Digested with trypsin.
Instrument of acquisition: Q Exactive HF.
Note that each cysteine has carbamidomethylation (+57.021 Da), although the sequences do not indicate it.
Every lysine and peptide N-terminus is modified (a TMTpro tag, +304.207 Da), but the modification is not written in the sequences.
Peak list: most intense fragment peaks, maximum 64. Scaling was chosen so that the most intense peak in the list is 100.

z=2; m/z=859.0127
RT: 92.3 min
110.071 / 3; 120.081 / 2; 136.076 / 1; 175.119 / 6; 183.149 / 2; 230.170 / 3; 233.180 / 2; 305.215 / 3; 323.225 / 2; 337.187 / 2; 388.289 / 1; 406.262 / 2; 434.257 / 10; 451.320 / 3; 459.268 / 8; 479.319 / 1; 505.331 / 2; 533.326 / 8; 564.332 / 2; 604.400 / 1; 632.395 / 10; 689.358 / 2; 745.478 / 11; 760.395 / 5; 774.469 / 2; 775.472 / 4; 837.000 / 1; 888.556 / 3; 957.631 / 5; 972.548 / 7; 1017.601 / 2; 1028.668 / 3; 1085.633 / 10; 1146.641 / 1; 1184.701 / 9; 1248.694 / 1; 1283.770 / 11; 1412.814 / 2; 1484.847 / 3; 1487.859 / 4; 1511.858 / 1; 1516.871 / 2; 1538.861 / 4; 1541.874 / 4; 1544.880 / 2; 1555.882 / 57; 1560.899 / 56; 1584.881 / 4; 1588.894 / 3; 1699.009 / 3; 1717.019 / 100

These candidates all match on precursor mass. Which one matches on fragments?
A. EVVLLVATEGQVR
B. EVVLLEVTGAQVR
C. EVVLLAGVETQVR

EVVLLVATEGQVR, option A.

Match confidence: near certain
Peaks accounted for: y1 = 175.119; cleaved tag = 305.215; a1 = 406.262; b1 = 434.257; y4 = 459.268; a2 = 505.331; b2 = 533.326; a3 = 604.400; b3 = 632.395; y6 = 689.358; b4 = 745.478; y7 = 760.395; b6 = 957.631; y9 = 972.548; b7 = 1028.668; y10 = 1085.633; y11 = 1184.701; y12 = 1283.770; precursor = 1717.019